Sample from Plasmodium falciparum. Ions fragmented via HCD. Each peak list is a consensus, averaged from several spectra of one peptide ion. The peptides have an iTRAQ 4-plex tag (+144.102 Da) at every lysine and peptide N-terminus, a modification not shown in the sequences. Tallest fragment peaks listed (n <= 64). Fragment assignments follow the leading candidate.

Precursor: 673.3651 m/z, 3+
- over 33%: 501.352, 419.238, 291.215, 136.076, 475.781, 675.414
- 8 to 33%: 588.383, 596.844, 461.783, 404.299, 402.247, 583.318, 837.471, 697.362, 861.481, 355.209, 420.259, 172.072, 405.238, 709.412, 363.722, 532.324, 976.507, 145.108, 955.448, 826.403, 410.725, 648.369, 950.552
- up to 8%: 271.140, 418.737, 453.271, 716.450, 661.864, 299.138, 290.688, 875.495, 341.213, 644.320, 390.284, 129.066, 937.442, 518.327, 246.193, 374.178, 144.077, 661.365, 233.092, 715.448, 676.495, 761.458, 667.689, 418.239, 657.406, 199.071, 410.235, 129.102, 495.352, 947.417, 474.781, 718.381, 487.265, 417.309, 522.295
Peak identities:
291.215: y1 +K
420.259: y2 +E
583.318: y3 +Y
697.362: y4 +N
826.403: y5 +E
955.448: y6 +E
417.309: b1 +K
290.688: b2 2+ +Y
709.412: b3 +E
355.209: b3 2+
837.471: b4 +Q
419.238: b4 2+
950.552: b5 +L
475.781: b5 2+
532.324: b6 2+ +L
596.844: b7 2+ +E
661.365: b8 2+ +E
718.381: b9 2+ +N
402.247: y2-H2O
937.442: y6-H2O
410.235: b4-H2O 2+
410.725: b4-NH3 2+
667.689: prec-NH3 3+
136.076: imm. Y
145.108: cleaved tag
661.864: b8 2+ M+1
Best match: KYEQLLEENYEK (99%)
Molecular formula: C83[13C]9H144N19[15N]3O28; Explained intensity: 55%; Backbone bonds with an ion: 11 of 11